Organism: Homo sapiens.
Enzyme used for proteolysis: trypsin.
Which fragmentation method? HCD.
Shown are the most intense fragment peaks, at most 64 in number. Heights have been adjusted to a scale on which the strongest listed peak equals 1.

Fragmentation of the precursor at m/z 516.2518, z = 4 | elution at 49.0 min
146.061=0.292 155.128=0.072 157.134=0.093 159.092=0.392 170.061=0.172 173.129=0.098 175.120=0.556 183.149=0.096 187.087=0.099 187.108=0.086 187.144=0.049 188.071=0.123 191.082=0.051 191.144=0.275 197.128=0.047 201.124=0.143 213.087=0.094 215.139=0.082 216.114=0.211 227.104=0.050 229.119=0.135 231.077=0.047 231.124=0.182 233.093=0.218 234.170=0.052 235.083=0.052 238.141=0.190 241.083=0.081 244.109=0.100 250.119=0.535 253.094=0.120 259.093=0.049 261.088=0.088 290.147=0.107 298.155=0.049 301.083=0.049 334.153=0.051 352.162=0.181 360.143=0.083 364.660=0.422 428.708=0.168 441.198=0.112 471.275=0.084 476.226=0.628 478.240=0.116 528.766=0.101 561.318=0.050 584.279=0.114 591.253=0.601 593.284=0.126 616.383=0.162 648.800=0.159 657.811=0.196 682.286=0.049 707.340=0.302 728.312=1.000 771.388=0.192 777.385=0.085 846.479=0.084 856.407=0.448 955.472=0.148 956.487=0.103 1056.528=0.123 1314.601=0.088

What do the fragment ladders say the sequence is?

The neutral mass calculated from the precursor m/z 516.2518 and charge 4+ is 2060.978 Da.

We read the y series from the C-terminus, starting from water plus a proton (19.018):
y1 175.120: +156.102 = R
y2 290.147: +115.027 = D
y3 476.226: +186.079 = W
y4 591.253: +115.027 = D
y5 728.312: +137.059 = H
y6 856.407: +128.095 = K
y7 955.472: +99.065 = V
y8 1056.528: +101.056 = T
y10 1314.601: +258.073 = a gap consistent with E + E
MH+ minus the last y ion: 747.38 = a stretch that the mass alone does not identify

Result: [747.38 Da][258.073 Da]TVKHDWDR, incomplete where a mass is shown.

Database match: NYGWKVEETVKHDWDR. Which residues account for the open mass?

747.38 = NYGWKV (calculated 747.370)
258.073 = EE (calculated 258.085)
Whole peptide: calculated 2060.970 Da, measured 2060.978.

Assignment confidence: 0.99
Explained peaks:
y1 175.120
y2 290.147
y3 476.226
y4 591.253
y5 728.312
y5(2+) 364.660
y6 856.407
y6(2+) 428.708
y7 955.472
y7(2+) 478.240
y8 1056.528
y8(2+) 528.766
y9(2+) 593.284
y10 1314.601
y10(2+) 657.811
y11(2+) 707.340
y12(2+) 771.388
y9-18(2+) 584.279
y10-18(2+) 648.800
b2-17 261.088
a2 250.119
TV-28 internal 173.129
TV internal 201.124
GW-28 internal 216.114
VE internal 229.119
EE-18 internal 241.083
GW internal 244.109
HD internal 253.094
EE internal 259.093
EET internal 360.143
GWKV internal 471.275
imm W 159.092